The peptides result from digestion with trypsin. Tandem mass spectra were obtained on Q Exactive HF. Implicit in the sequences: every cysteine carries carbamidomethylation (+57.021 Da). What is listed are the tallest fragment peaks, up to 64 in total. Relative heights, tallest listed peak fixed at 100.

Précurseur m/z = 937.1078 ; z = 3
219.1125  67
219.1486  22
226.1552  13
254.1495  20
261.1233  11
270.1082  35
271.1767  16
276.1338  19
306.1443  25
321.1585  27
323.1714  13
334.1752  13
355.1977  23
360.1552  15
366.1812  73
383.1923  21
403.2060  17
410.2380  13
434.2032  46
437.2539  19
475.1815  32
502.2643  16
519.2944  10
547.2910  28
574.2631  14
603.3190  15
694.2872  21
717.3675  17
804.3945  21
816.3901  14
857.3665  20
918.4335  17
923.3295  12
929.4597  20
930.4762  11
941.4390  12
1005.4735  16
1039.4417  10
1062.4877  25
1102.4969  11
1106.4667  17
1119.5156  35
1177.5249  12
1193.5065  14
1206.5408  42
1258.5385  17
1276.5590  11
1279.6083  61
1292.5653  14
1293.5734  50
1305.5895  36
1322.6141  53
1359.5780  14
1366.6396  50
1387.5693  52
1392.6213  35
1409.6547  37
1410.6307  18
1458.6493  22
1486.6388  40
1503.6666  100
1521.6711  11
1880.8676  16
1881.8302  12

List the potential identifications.
TGFQIPGDIPFDDLSSGGSNSNSLNNR
ID confidence: almost certain, 99%

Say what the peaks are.
270.1082 int(PGD); 306.1443 b(3); 360.1552 int(PFD); 383.1923 int(IPGD); 403.2060 y(3); 434.2032 b(4); 475.1815 int(PFDD); 519.2944 a(5); 547.2910 b(5); 603.3190 y(5); 717.3675 y(6); 804.3945 y(7); 816.3901 b(8); 918.4335 y(8); 929.4597 b(9); 1005.4735 y(9); 1062.4877 y(10); 1102.4969 y(11)-NH3; 1119.5156 y(11); 1206.5408 y(12); 1276.5590 y(13)-NH3; 1293.5734 y(13); 1503.6666 y(15)-H2O; 1521.6711 y(15); 1880.8676 y(18)

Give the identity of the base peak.
m/z 1503.6666: y(15)-H2O, the last 15 residues (DLSSGGSNSNSLNNR), charge 1+ after loss of water.

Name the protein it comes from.
Formin-binding protein 1-like (DPMN_154553, A0A9D4FR11), residues 272 to 298.

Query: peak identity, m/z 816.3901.
m/z 816.3901 is assigned as b(8), that is, the first 8 residues (TGFQIPGD), charge 1+.

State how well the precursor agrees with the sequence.
The calculated m/z comes out at 937.1056, for an error of +2.3 ppm.